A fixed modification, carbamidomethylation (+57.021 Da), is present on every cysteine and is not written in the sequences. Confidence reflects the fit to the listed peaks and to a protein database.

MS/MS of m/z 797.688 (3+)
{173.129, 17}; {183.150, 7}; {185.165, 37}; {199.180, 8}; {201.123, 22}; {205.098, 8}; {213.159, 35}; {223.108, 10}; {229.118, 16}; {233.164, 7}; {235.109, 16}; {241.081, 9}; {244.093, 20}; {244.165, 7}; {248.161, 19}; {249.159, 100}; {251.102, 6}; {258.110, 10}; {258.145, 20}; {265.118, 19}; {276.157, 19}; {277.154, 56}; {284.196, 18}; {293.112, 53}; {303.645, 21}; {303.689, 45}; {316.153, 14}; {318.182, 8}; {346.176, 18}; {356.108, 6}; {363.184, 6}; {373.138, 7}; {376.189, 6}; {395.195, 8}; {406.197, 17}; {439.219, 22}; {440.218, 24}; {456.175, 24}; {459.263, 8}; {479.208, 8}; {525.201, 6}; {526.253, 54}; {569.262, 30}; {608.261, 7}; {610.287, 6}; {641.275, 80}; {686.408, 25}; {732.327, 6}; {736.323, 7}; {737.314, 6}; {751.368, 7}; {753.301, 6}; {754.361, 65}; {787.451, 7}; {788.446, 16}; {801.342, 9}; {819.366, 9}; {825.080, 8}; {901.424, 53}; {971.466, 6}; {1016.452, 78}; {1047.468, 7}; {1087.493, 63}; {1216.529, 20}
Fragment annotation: int SL-28 at 173.129 | int SL at 201.123 | int YS-28 at 223.108 | int LD at 229.118 | int DQ at 244.093 | a2 at 249.159 | int YS at 251.102 | int QE at 258.110 | y2-18 at 258.145 | int YE-28 at 265.118 | y2 at 276.157 | b2 at 277.154 | int YE at 293.112 | int SLD at 316.153 | int DQE at 373.138 | int DFL at 376.189 | int IYE at 406.197 | y3 at 439.219 | b3 at 440.218 | int YEY at 456.175 | y4 at 526.253 | b4 at 569.262 | y5 at 641.275 | b5 at 732.327 | y6 at 754.361 | b6-18 at 801.342 | b6 at 819.366 | y7 at 901.424 | y8 at 1016.452 | b8 at 1047.468 | y9 at 1087.493 | y10 at 1216.529
Candidate peptides:
- YIYEYSLDQEADFLDSYEK [very strong, 99%]
PTMs: none | Elemental formula: C110H151N21O39 | Intensity explained: 70% | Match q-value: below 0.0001 | Protein match: Aldehyde-alcohol dehydrogenase (adhE, A0AAX1K2M4) | Protein's organism: Streptococcus mutans

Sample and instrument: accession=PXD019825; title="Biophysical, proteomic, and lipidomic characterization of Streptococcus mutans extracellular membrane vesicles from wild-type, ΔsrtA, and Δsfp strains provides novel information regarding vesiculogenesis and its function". Biological source: Streptococcus mutans serotype C. The sample: material: cytoplasmic membrane; medium: Terleckyj defined medium; genotype: wild type. Proteolysis was carried out with trypsin. The experiment used Q Exactive HF as its mass spectrometer.